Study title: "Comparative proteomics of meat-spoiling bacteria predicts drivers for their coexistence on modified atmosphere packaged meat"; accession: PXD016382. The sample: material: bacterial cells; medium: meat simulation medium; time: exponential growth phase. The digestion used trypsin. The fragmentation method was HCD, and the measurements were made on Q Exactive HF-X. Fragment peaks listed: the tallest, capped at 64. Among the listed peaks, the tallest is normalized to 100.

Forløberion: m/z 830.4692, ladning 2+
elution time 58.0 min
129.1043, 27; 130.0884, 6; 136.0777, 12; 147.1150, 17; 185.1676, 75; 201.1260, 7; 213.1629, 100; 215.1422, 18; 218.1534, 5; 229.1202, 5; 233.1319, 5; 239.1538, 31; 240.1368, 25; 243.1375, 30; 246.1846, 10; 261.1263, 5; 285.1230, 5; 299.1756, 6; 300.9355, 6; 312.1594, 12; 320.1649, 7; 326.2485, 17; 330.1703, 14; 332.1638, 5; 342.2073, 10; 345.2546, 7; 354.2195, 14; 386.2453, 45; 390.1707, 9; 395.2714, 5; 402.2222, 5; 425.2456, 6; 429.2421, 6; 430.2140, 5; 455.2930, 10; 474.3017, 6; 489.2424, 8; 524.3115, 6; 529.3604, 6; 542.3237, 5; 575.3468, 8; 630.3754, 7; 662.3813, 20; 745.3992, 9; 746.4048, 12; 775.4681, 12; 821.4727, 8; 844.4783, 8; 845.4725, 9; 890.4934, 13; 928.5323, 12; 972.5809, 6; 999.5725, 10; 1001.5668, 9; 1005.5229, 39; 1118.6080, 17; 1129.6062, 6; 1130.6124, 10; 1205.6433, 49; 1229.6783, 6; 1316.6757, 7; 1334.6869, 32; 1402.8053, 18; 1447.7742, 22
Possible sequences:
  LVIESLDDLSTEVVK	99%
Modified residues: none | Theoretical neutral mass: 1658.8978 Da | Intensity explained: 64% | Bonds covered: 13 of 14 | Observed mass: 1658.924 Da | Order taken from the database: L1-V2
Annotated peaks: {"b2": 213.16, "a2": 185.17, "y11": 1205.64, "y9": 1005.52, "y12": 1334.69, "int IE": 243.14, "y1-H2O": 129.10, "y13": 1447.77, "y6": 662.38, "int IE-CO": 215.14, "y1": 147.12, "y10": 1118.61, "b3": 326.25, "int IES": 330.17, "y8": 890.49, "int IES-H2O": 312.16, "y7": 775.47, "int VIE": 342.21, "b4": 455.29, "y2": 246.18, "y5": 575.35, "y12-H2O": 1316.68, "y3": 345.25, "int SL": 201.13, "y4": 474.30, "b5-H2O": 524.31, "int VIES": 429.24, "y1-NH3": 130.09, "b5": 542.32, "int LD": 229.12}